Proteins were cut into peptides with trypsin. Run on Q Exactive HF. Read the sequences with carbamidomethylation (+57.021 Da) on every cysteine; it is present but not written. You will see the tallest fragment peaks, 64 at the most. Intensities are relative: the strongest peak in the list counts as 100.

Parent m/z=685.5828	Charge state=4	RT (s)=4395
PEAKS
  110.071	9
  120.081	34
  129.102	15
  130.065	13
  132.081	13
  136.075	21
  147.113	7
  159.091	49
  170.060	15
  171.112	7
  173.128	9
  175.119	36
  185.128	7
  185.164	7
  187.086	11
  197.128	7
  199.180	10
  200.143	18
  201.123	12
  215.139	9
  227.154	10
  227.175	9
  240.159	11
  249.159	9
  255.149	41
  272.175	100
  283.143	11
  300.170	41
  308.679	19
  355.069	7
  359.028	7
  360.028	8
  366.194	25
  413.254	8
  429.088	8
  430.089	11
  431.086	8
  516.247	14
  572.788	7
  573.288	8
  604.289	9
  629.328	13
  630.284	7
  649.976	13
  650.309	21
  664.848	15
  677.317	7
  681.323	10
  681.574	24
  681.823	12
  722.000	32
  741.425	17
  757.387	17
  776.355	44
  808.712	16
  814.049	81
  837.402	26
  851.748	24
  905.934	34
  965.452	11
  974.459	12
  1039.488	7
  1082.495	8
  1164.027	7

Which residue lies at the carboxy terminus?
Arginine, i.e. R.

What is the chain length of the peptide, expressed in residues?
Residue count: 23.

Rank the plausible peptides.
WLLYSEHHCGQAIINADDEVGRR
Confidence in the match: 99%

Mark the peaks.
272.175 (a2), 814.049 (y21^3), 159.091 (imm(W)), 776.355 (y20^3), 300.170 (b2), 175.119 (y1), 905.934 (y16^2), 722.000 (y19^3), 837.402 (y15^2), 366.194 (y6^2), 851.748 (y22^3), 681.574 (precursor-NH3^4 13C), 650.309 (y17^3 13C), 136.075 (imm(Y)), 308.679 (y5^2), 757.387 (y14^2), 664.848 (y12^2), 516.247 (y9^2), 629.328 (y11^2), 649.976 (y17^3), 681.823 (precursor-NH3^4 13C2), 974.459 (y17^2), 965.452 (y17-H2O^2), 681.323 (precursor-NH3^4), 199.180 (int. LL-CO), 110.071 (imm(H)), 604.289 (y16^3), 227.175 (int. LL), 413.254 (b3), 1082.495 (y19^2), 573.288 (y10^2 13C), 572.788 (y10^2), 185.128 (int. AI), 1164.027 (y20^2)

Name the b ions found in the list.
b2 and b3.